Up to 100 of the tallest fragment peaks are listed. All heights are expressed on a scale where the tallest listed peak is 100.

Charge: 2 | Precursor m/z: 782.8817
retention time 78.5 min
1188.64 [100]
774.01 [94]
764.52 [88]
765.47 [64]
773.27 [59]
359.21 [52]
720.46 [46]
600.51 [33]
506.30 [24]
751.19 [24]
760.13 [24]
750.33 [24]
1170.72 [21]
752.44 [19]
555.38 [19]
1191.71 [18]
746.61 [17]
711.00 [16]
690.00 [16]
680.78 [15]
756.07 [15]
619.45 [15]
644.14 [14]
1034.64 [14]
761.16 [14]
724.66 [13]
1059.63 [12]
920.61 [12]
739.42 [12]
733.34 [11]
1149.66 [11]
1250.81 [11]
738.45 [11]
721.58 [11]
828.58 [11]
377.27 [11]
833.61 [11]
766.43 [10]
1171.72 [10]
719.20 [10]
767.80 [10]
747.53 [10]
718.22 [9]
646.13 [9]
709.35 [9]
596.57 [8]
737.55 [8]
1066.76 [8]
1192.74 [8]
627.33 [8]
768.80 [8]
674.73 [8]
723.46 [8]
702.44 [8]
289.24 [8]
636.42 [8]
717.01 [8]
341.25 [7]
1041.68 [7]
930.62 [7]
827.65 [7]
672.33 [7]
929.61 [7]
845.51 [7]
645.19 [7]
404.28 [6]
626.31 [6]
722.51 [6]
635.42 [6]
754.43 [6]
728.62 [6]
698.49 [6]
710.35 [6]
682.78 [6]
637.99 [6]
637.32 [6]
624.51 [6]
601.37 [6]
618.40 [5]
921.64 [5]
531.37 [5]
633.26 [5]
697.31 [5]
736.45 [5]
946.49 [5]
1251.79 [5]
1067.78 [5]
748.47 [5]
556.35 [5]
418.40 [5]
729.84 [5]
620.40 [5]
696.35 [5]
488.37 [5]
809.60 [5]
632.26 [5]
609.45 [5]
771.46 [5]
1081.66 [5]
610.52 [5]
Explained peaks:
- 377.27: y2
- 506.30: y3
- 619.45: y4
- 720.46: y5
- 833.61: y6
- 920.61: y7
- 1034.64: y8
- 1149.66: y9
- 1250.81: y10
- 690.00: y11²⁺
- 733.34: y12²⁺
- 531.37: b5
- 845.51: b8
- 946.49: b9
- 1059.63: b10
- 1188.64: b11
- 359.21: y2-H2O
- 488.37: y3-H2O
- 702.44: y5-H2O
- 627.33: b6-H2O
- 1041.68: b10-H2O
- 1170.72: b11-H2O
- 774.01: parent-H2O²⁺
- 620.40: y4+i
- 721.58: y5+i
- 921.64: y7+i
- 1171.72: b11-H2O+i
- 1251.79: y10+i
Suggested sequence: VSQTDNSITLEW[Oxidation]R
ID confidence: 75%

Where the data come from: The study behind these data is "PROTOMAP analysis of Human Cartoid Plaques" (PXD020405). The sample comes from Homo sapiens. The sample: material: carotid atherosclerotic plaque tissue; clinical group: carotid atherosclerosis; method: SDS-PAGE in-gel tryptic digest, label-free LC-MS/MS; fraction: gel band 3. Peptides were generated by digestion with trypsin. Acquired with CID fragmentation. Fragment tolerance: 0.5 m/z.